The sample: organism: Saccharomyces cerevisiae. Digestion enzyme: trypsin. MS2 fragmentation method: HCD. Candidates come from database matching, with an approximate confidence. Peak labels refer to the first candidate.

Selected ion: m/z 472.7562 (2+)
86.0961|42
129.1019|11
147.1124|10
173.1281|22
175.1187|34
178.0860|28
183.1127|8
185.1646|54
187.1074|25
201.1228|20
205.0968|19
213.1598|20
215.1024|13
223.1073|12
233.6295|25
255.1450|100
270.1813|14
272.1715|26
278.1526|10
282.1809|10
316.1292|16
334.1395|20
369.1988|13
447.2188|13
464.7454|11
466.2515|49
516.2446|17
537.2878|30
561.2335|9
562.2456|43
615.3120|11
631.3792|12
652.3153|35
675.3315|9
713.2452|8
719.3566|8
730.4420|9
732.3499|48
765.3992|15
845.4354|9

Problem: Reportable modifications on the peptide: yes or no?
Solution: No, there is none to report.

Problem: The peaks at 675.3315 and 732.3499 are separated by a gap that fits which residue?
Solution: The residue mass of glycine (G) is 57.0215, which matches the gap of 57.0184.

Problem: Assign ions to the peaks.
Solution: 86.10 = immonium L/I | 129.10 = y(1)-H2O | 147.11 = y(1) | 185.16 = a(2) | 187.11 = y(2)-NH3 | 213.16 = b(2) | 270.18 = b(3) | 447.22 = y(5) | 562.25 = y(6) | 675.33 = y(7) | 732.35 = y(8) | 845.44 = y(9)

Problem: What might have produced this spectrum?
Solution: VLGIDGGEGK
Est. probability: 99%

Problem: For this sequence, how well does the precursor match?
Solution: Calculated m/z 472.7560 implies an error of +0.4 ppm.

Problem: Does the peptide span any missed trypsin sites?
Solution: Zero missed sites.